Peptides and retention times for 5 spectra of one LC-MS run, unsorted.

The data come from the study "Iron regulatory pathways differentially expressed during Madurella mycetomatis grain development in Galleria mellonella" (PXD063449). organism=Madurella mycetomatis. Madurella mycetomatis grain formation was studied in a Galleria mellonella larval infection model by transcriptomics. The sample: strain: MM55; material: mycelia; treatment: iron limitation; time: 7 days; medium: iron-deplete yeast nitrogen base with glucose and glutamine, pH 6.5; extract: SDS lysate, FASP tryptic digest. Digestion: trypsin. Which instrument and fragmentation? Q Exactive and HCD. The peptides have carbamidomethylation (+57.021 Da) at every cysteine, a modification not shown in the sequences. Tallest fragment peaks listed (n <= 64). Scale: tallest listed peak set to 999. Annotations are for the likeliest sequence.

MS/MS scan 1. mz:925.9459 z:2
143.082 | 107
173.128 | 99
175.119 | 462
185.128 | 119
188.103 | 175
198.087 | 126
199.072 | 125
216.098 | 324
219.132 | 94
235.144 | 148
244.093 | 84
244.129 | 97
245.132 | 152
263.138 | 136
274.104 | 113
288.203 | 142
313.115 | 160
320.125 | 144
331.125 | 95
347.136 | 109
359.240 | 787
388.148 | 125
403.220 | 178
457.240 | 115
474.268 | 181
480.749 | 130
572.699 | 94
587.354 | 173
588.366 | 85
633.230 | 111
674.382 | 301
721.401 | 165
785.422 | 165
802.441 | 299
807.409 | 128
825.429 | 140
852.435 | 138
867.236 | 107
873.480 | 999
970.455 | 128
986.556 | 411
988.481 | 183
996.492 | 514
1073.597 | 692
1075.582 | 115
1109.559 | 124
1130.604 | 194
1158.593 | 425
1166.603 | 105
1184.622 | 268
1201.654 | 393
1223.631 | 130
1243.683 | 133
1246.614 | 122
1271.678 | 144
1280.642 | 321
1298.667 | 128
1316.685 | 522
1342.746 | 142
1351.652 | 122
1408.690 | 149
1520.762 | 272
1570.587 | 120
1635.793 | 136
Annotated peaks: y1 175.119; y2 288.203; y3 359.240; y4 474.268; y5 587.354; y6 674.382; y7 802.441; y8 873.480; y9 986.556; y10 1073.597; y11 1201.654; y12 1316.685; y14 1520.762; y15 1635.793; b2 216.098; b3 331.125; b4 388.148; y4-NH3 457.240; y7-NH3 785.422; y11-NH3 1184.622; y12-H2O 1298.667; b2-H2O 198.087; b2-NH3 199.072; b3-H2O 313.115; a2 188.103; internal LA 185.128; internal DQ 244.093; internal TN[+0.9840]G 274.104; internal N[+0.9840]GF 320.125
Candidate peptides:
- NTN[+0.9840]GFDQSLAQSLDAIR - near certain
tR = 68.7 min

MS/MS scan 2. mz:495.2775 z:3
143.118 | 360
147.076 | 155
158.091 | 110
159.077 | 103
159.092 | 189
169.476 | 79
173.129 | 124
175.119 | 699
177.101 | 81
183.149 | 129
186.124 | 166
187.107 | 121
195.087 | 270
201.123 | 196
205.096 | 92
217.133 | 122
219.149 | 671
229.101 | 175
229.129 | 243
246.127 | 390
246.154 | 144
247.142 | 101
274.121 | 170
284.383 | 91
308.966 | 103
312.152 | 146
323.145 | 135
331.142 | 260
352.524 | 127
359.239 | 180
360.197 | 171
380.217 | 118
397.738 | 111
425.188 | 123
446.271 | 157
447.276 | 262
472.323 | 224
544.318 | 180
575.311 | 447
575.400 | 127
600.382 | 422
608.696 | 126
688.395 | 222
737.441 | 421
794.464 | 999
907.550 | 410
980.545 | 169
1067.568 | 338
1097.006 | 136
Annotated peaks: y1 175.119; y2 246.154; y3 359.239; y4 472.323; y5 600.382; y6 737.441; y7 794.464; y7++ 397.738; y8 907.550; y9 1067.568; b2 247.142; y1-NH3 158.091; b2-H2O 229.129; a2 219.149; internal FG-CO 177.101; internal GH 195.087; internal FG 205.096; internal IC-CO 246.127; internal IC 274.121; internal GHQ 323.145; internal GIC 331.142
Candidate peptides:
- VFGICLGHQLLAR - near certain
tR = 55.0 min

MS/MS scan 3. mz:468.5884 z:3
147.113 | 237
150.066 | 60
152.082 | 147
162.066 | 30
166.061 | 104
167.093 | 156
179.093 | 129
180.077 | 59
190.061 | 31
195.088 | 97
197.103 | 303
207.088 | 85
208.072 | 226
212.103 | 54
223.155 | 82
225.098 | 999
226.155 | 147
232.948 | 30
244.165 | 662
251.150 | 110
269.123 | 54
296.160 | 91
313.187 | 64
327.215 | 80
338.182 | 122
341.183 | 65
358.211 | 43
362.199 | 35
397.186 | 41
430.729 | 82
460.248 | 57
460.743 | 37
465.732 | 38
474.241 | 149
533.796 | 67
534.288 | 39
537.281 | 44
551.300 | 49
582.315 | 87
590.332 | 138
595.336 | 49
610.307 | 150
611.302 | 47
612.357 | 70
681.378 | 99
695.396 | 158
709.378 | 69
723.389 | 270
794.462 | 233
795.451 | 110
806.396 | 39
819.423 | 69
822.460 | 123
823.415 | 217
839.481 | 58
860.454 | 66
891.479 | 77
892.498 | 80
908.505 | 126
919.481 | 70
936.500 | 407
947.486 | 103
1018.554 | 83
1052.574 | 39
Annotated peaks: y1 147.113; y2 244.165; y3 358.211; y10++ 533.796; y11++ 590.332; b2 225.098; b3 338.182; b5 551.300; b8 819.423; b9 947.486; b9++ 474.241; y2-H2O 226.155; y3-NH3 341.183; b2-H2O 207.088; b5-NH3 534.288; b9-NH3++ 465.732; a2 197.103; a9 919.481; internal PNG 269.123; internal LGR 327.215; internal PNGQ 397.186
Candidate peptides:
- SHLGRPNGQVNPK - near certain
tR = 17.8 min

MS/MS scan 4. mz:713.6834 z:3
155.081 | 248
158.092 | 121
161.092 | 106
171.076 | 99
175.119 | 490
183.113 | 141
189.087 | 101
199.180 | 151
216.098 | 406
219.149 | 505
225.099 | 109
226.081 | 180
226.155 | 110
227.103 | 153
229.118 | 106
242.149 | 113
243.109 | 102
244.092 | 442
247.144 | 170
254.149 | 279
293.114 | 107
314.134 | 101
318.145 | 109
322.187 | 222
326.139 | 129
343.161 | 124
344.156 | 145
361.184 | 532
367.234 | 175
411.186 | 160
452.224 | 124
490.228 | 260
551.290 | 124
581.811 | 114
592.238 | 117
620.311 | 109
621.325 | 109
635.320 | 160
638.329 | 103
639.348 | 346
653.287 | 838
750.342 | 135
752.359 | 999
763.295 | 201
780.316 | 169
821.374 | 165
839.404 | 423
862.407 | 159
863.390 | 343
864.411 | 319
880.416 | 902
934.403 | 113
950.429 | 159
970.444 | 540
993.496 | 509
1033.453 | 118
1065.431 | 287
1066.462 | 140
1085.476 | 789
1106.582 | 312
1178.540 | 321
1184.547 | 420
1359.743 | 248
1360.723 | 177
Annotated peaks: y1 175.119; y3 361.184; y4 490.228; y5 653.287; y6 752.359; y7 880.416; y8 993.496; y9 1106.582; y12 1359.743; b2 189.087; b7 780.316; b9 934.403; b10 1033.453; y1-NH3 158.092; y3-NH3 344.156; y7-H2O 862.407; y7-NH3 863.390; b2-H2O 171.076; b3-H2O 318.145; b7-NH3 763.295; a2 161.092; internal PG 155.081; internal IQ 242.149; internal NQ 243.109; internal PGV 254.149; internal YE 293.114; internal PGVL 367.234
Candidate peptides:
- STFSDNQPGVLIQVYEGER - near certain
tR = 63.3 min

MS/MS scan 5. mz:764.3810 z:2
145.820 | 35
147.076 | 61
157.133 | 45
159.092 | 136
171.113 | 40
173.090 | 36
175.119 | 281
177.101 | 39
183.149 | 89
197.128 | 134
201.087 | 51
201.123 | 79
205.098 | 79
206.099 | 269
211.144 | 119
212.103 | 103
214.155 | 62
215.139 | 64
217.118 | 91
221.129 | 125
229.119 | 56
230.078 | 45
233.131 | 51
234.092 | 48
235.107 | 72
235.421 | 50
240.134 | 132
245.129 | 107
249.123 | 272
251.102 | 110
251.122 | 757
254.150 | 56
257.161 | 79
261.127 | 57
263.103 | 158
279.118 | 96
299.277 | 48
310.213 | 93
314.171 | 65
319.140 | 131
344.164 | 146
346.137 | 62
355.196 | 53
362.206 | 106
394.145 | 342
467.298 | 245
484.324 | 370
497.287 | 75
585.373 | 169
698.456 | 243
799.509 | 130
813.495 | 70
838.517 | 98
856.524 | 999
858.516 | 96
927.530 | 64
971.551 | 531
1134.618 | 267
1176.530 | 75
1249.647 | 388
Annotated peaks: y1 175.119; y4 484.324; y5 585.373; y6 698.456; y7 799.509; y8 856.524; y9 971.551; y10 1134.618; y11 1249.647; b2 279.118; b3 394.145; y2-NH3 257.161; y4-NH3 467.298; y8-H2O 838.517; a2 251.122; internal PI-CO 183.149; internal TL-H2O 197.128; internal PI 211.144; internal TL 215.139; internal FD-CO 235.107; internal FD 263.103; internal PIV 310.213
Candidate peptides:
- MFDYDGTLTPIVR - near certain
tR = 64.6 min